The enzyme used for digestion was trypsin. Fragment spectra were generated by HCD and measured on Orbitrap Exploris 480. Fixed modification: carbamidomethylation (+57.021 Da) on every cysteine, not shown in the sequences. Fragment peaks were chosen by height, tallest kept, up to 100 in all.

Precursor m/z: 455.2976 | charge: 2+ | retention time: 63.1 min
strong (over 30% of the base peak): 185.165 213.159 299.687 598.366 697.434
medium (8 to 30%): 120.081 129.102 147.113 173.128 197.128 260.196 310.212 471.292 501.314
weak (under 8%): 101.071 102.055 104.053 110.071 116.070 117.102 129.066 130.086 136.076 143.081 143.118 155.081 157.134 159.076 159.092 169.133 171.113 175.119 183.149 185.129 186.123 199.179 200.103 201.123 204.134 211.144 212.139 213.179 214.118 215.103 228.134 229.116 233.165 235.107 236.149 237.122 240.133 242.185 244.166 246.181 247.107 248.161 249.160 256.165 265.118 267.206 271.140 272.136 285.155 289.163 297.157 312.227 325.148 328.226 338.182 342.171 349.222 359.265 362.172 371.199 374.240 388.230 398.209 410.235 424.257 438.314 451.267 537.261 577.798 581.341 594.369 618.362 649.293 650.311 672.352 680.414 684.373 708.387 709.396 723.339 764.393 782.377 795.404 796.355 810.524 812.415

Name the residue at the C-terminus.
R, that is, arginine.

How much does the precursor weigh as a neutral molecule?
With 1.00728 as the proton mass, (m/z − 1.00728) × 2 = 908.581 Da.

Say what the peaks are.
175.119 is y1 +R | 289.163 is y2 +N | 388.230 is y3 +V | 501.314 is y4 +L | 598.366 is y5 +P | 299.687 is y5^2 | 697.434 is y6 +V | 349.222 is y6^2 | 810.524 is y7 +I | 213.159 is b2 +VI | 312.227 is b3 +V | 272.136 is y2-NH3 | 581.341 is y5-NH3 | 680.414 is y6-NH3 | 185.165 is a2 | 169.133 is int. VP-CO | 183.149 is int. PL-CO | 186.123 is int. VN-CO | 197.128 is int. VP | 211.144 is int. PL | 214.118 is int. VN | 310.212 is int. IVP | 424.257 is int. PLVN

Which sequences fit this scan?
VIVPLVNR
Match probability: 99%

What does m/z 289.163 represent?
m/z 289.163 is due to y2, that is, the last 2 residues (NR), charge 1+.